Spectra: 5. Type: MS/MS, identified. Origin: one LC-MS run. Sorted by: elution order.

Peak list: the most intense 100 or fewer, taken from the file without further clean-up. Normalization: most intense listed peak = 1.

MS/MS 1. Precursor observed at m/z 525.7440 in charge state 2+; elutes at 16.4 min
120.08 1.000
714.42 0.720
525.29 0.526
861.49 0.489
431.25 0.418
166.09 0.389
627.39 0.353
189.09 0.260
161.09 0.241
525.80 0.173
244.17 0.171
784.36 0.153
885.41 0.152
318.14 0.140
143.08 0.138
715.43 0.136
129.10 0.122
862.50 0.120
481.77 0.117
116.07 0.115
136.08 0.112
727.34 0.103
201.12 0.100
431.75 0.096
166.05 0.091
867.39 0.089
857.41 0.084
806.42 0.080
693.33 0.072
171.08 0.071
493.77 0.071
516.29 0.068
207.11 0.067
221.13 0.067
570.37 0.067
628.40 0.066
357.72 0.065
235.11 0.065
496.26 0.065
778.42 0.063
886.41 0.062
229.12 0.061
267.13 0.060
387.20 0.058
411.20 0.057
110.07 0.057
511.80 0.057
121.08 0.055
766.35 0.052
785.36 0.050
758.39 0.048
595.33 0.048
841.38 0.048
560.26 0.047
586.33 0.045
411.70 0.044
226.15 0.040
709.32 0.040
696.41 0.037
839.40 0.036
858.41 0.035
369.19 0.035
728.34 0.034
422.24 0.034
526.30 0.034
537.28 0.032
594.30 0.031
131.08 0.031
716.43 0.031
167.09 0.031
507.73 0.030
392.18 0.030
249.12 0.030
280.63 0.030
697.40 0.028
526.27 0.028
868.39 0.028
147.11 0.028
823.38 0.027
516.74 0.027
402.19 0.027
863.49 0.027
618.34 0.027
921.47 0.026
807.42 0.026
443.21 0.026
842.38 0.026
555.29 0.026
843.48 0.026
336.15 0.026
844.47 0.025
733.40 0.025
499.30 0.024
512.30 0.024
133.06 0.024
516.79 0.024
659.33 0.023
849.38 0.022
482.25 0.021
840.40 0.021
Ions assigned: y1 (166.09); y2 (267.13); b3 (387.20); b5 (555.29); b7 (727.34); b8 (784.36); b9 (885.41); b9(2+) (443.21); y2-18 (249.12); b3-18 (369.19); b5-18 (537.28); b6-18 (594.30); b7-18 (709.32); b8-18 (766.35); b9-18 (867.39); a9 (857.41); precursor-18(2+) (516.74); imm(F) (120.08); imm(F) 13C (121.08); y1 13C (167.09); b7 13C (728.34); b8 13C (785.36); a9 13C (858.41); b9-18 13C (868.39); b9 13C (886.41)
Possible identities: {"ETRPAGDGTF": 0.95}

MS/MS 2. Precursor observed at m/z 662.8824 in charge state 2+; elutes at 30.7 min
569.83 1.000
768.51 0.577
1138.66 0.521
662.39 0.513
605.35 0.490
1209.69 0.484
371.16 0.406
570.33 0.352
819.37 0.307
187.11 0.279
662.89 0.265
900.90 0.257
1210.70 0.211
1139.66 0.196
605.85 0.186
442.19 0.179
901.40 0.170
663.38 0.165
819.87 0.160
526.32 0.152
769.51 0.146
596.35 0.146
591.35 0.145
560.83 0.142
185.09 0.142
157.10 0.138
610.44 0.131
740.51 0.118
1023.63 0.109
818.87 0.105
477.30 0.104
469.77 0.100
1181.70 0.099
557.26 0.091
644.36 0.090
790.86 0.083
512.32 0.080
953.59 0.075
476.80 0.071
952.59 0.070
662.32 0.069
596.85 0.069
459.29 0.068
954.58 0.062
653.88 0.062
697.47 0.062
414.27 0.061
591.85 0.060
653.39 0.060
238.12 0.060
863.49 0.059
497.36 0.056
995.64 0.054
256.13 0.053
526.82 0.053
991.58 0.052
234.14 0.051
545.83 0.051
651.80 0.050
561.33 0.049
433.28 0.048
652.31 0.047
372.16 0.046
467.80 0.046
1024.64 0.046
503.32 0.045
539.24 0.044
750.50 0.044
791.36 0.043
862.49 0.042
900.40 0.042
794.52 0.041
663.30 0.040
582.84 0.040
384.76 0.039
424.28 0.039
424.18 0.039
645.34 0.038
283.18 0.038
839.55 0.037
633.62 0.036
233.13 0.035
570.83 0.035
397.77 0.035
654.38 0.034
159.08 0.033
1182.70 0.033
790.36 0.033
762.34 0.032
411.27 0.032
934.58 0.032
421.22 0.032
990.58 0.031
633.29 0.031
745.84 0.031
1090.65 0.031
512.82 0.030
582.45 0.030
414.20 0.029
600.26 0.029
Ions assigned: y2 (187.11); y6 (557.26); b4 (497.36); b5 (610.44); b6 (697.47); b7 (768.51); b7(2+) (384.76); b8(2+) (433.28); b9 (952.59); b9(2+) (476.80); b10 (1023.63); b10(2+) (512.32); b11 (1138.66); b11(2+) (569.83); b12 (1209.69); b12(2+) (605.35); y5-18 (442.19); y6-18 (539.24); b7-18 (750.50); b8-18(2+) (424.28); b9-18 (934.58); b9-18(2+) (467.80); b10-18(2+) (503.32); b11-18(2+) (560.83); b12-18(2+) (596.35); a5 (582.45); a7 (740.51); a10 (995.64); a12 (1181.70); precursor-18(2+) (653.88); PS-28 internal (157.10); SA internal (159.08); PS internal (185.09); SAP-18 internal (238.12); SAP internal (256.13); PSAD internal (371.16); PSAD internal 13C (372.16); b10(2+) 13C (512.82); b11-18(2+) 13C (561.33); b11(2+) 13C (570.33); b11(2+) 13C2 (570.83); b12-18(2+) 13C (596.85); b12(2+) 13C (605.85); precursor-18(2+) 13C (654.38); b7 13C (769.51); b9 13C (953.59); b10 13C (1024.64); b11 13C (1139.66); a12 13C (1182.70); b12 13C (1210.70)
Possible identities: {"KRVIISAPSADAP": 0.99}

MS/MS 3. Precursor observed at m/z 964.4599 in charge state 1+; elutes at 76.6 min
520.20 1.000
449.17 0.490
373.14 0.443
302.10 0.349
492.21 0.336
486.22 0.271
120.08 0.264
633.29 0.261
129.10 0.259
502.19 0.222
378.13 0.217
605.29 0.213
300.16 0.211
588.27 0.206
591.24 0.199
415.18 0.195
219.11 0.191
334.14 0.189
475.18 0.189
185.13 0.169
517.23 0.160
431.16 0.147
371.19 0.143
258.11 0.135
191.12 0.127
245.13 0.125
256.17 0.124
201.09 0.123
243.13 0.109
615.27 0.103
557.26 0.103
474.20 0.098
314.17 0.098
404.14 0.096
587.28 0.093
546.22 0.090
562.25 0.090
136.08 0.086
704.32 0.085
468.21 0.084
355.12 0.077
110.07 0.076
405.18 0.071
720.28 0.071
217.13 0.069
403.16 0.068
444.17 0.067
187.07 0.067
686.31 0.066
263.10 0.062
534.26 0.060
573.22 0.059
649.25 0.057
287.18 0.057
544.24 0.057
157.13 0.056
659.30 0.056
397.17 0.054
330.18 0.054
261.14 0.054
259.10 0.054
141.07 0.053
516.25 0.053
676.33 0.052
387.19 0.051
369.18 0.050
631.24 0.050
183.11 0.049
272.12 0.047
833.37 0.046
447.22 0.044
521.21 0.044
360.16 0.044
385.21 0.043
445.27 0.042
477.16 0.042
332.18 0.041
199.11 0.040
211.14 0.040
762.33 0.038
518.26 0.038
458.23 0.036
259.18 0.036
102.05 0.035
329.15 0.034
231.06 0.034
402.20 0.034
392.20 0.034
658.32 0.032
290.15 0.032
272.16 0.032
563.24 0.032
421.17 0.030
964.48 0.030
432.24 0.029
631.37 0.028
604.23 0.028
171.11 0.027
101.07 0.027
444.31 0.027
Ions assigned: y2 (261.14); y3 (332.18); y4 (445.27); b2 (219.11); b3 (334.14); b4 (449.17); b5 (520.20); b6 (633.29); b7 (704.32); b8 (833.37); y2-18 (243.13); y3-18 (314.17); b4-18 (431.16); b5-18 (502.19); b6-18 (615.27); a2 (191.12); a4 (421.17); a5 (492.21); a6 (605.29); a7 (676.33); AIA internal (256.17); DAI internal (300.16); DDA internal (302.10); DAIA internal (371.19); FDD internal (378.13); AIAE internal (385.21); DDAI internal (415.18); imm(E) (102.05); imm(F) (120.08); b5 13C (521.21)
Possible identities: {"AFDDAIAEL": 0.95}

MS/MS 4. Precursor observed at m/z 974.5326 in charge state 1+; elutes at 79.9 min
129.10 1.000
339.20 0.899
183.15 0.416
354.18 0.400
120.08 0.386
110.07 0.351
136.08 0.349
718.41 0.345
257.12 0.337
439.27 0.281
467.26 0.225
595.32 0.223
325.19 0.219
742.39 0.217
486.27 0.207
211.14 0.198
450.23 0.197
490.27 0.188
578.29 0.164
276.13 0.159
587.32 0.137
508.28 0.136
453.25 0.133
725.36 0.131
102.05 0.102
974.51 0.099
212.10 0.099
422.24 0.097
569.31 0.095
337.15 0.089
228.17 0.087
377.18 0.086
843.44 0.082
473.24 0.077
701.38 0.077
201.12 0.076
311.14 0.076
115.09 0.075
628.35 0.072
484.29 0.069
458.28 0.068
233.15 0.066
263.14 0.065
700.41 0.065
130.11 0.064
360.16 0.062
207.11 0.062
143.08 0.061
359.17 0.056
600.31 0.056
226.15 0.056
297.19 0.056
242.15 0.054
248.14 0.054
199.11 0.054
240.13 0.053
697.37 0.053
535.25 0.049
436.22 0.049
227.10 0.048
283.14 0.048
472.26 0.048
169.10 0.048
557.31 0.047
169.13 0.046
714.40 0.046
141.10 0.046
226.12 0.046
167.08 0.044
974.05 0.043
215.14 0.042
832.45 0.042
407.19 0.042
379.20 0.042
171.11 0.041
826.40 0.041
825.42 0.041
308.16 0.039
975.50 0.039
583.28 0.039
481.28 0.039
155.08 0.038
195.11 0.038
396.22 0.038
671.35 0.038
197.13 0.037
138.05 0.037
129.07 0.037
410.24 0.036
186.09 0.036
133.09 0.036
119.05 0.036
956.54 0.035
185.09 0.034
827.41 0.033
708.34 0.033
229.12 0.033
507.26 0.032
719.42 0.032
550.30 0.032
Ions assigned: y2 (233.15); y4 (508.28); y6 (718.41); y7 (832.45); b2 (143.08); b3 (257.12); b4 (354.18); b5 (467.26); b6 (595.32); b7 (742.39); b8 (843.44); y2-18 (215.14); y4-18 (490.27); y6-18 (700.41); y6-17 (701.38); b4-17 (337.15); b5-17 (450.23); b6-17 (578.29); b7-17 (725.36); b8-18 (825.42); b8-17 (826.40); a2 (115.09); a5 (439.27); a7 (714.40); ANP internal (283.14); NPI internal (325.19); PIQ internal (339.20); QFT-18 internal (359.17); QFT internal (377.18); ANPI internal (396.22); NPIQ internal (453.25); PIQF internal (486.27); PIQFT internal (587.32); imm(F) (120.08); y6 13C (719.42); b8-17 13C (827.41)
Possible identities: {"AANPIQFTL": 0.99}

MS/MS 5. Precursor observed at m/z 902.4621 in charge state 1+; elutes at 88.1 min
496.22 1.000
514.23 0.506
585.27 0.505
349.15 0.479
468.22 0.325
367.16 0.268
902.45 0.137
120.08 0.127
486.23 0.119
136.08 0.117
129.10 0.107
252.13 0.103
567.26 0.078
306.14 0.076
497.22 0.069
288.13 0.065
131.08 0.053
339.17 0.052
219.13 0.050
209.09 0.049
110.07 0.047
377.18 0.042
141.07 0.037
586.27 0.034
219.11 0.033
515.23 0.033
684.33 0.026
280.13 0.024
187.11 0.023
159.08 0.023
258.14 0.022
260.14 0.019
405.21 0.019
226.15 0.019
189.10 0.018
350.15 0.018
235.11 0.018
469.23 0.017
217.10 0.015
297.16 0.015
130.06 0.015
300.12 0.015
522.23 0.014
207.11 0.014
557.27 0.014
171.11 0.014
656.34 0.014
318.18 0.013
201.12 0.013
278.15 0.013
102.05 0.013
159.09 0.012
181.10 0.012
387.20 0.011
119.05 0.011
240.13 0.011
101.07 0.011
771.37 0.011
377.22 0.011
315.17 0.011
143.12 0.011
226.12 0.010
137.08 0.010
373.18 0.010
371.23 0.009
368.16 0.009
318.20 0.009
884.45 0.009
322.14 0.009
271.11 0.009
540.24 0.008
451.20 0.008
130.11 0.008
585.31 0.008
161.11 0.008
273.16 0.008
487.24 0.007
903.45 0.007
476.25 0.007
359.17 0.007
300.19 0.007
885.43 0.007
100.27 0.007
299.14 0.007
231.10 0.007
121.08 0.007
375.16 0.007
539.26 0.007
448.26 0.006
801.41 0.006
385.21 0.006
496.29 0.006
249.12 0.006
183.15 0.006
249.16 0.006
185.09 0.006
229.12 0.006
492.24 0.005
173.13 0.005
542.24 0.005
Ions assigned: y2 (219.13); y3 (318.20); b2 (209.09); b3 (280.13); b4 (367.16); b5 (514.23); b6 (585.27); b7 (684.33); b8 (771.37); y2-18 (201.12); y3-18 (300.19); y4-18 (371.23); b4-18 (349.15); b5-18 (496.22); b6-18 (567.26); a2 (181.10); a3 (252.13); a4 (339.17); a5 (486.23); a6 (557.27); a7 (656.34); precursor-18 (884.45); precursor-17 (885.43); AS-28 internal (131.08); AS-18 internal (141.07); AV-28 internal (143.12); AS internal (159.08); AV internal (171.11); VS internal (187.11); SF-28 internal (207.11); SF-18 internal (217.10); FA internal (219.11); SF internal (235.11); AVS-18 internal (240.13); AVS internal (258.14); ASF-18 internal (288.13); ASF internal (306.14); FAV internal (318.18); ASFA internal (377.18); SFAV internal (405.21); imm(Q) (101.07); imm(F) (120.08); imm(F) 13C (121.08); b4-18 13C (350.15); b4 13C (368.16); a5 13C (487.24); b5-18 13C (497.22); b5 13C (515.23); b6 13C (586.27)
Possible identities: {"(-17.03)-QPASFAVSL": 0.99}

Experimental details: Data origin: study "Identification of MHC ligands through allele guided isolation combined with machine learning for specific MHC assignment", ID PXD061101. organism=Homo sapiens. The study tests how the acetonitrile concentration used to elute MHC class I ligands from C18 cartridges changes which ligands are recovered, including modified peptides and allele-specific ligands. Immunoprecipitated MHC eluates from one cell line lysate were split and eluted with 5%, 20%, 35%, 50% acetonitrile or a sequential mix. The data also support a new MHC class I ligand prediction algorithm. W6/32 immunoprecipitation of MHC class I from CHAPS lysates, TFA elution, split onto C18 Sep-Pak with 5/20/35/50% ACN or sequential elution, C18 desalting; nanoLC (EASY-nLC 1200, C18-AQ, 44 min) on Orbitrap Exploris 480 / Q Exactive, DDA. Was there a digestion step? No, the peptides were measured without protease treatment. The experiment used HCD for fragmentation.